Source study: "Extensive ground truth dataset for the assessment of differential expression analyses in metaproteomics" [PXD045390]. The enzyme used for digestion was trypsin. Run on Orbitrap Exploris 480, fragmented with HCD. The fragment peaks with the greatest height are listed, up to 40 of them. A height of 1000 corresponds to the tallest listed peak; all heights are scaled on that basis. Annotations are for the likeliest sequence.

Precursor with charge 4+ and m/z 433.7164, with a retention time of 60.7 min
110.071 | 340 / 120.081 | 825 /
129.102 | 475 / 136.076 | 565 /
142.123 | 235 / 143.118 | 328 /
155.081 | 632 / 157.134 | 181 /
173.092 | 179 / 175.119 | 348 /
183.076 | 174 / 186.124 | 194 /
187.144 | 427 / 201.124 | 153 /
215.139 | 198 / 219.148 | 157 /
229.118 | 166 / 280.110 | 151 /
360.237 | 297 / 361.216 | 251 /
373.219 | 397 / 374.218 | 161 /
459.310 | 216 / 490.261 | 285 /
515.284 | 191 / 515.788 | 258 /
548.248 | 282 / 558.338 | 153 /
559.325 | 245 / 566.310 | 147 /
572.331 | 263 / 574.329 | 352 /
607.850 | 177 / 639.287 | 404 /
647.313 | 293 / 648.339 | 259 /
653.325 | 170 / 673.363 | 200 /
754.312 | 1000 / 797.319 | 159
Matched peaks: immonium H = 110.071; immonium F = 120.081; y1 = 175.119; a2 = 187.144; b2 = 215.139; y3 = 360.237; y4 = 459.310; y5 = 574.329
Plausible peptides:
1) ITPAHDFNDFDVGKR (fairly high)
PTMs: none; Molecular formula: C77H114N22O24; Intensity explained: 25%; Bonds covered: 5 of 14; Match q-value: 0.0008; Neutral mass: 1730.836 Da